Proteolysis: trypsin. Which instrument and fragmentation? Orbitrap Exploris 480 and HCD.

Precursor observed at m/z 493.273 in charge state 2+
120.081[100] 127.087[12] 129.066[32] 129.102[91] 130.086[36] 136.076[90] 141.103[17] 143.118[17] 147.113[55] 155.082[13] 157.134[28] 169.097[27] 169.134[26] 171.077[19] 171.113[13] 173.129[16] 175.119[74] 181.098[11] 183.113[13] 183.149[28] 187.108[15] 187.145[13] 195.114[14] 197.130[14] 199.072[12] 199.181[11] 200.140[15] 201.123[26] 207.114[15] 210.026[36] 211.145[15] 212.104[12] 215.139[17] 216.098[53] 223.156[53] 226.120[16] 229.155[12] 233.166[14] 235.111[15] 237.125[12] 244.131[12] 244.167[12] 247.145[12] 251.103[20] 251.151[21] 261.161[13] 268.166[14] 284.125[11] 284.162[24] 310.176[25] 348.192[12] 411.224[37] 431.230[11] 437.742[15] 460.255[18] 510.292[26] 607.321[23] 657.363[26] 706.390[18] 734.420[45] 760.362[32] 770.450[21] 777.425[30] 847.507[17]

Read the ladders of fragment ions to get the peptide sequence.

Neutral precursor mass: 984.531 Da, from m/z 493.273 at charge 2+.

y series, read from the C-terminus, beginning at water plus a proton (19.018):
y1 147.113: +128.095 = K
y2 310.176: +163.063 = Y
y3 411.224: +101.048 = T
y4 510.292: +99.068 = V
y5 657.363: +147.071 = F
y6 770.450: +113.087 = L/I
From the last y ion to the whole peptide (MH+): 215.09 = a gap (could be N + T, or Q + S, in either order)

These steps get as far as (215.09 Da)LFVTYK, leaving the gaps open. Leu and Ile weigh the same, so both are written L.

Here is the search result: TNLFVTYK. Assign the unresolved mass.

TN accounts for the 215.09 gap (calc. 215.091).
Its calculated mass is 984.528 Da, and the precursor gives 984.531.

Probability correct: 0.99
Fragment annotation: 120.08 F immonium | 129.10 y1-18 | 136.08 Y immonium | 147.11 y1 | 216.10 b2 | 411.22 y3 | 130.09 y1-17 | 510.29 y4 | 657.36 y5 | 310.18 y2 | 770.45 y6 | 199.07 b2-17 | 348.19 int. FVT